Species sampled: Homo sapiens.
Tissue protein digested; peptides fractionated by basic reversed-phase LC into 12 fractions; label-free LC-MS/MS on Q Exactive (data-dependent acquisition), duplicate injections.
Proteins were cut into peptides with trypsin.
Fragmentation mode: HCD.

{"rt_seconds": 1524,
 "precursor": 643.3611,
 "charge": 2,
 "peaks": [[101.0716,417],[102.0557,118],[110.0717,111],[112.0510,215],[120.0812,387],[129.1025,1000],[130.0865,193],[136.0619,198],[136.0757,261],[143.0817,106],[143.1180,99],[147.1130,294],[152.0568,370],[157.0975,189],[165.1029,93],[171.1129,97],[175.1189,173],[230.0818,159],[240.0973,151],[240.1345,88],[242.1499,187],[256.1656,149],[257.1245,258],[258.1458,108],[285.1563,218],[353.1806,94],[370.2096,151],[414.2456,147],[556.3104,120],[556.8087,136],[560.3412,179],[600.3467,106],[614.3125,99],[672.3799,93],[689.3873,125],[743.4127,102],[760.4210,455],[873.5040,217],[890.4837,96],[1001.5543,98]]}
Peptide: [Carbamyl]-IQQIAEGEKVK
ID confidence: confident, 99%
PTMs: carbamylation on the N-terminus | Formula: C55H96N16O19 | Calculated mass: 1284.7038 Da | Bonds covered: 7 of 10 | Protein's organism: Homo sapiens
Marked peaks: [(129.10, "a1"), (760.42, "y7"), (101.07, "Q immonium"), (147.11, "y1"), (257.12, "int. QQ"), (285.16, "b2"), (873.50, "y8"), (130.09, "y1-NH3"), (157.10, "b1"), (242.15, "int. QI"), (560.34, "y5"), (370.21, "int. QQI"), (556.81, "y10-H2O++ 13C"), (689.39, "y6"), (556.31, "y10-H2O++"), (102.06, "E immonium"), (258.15, "int. EK"), (240.13, "int. EK-H2O")]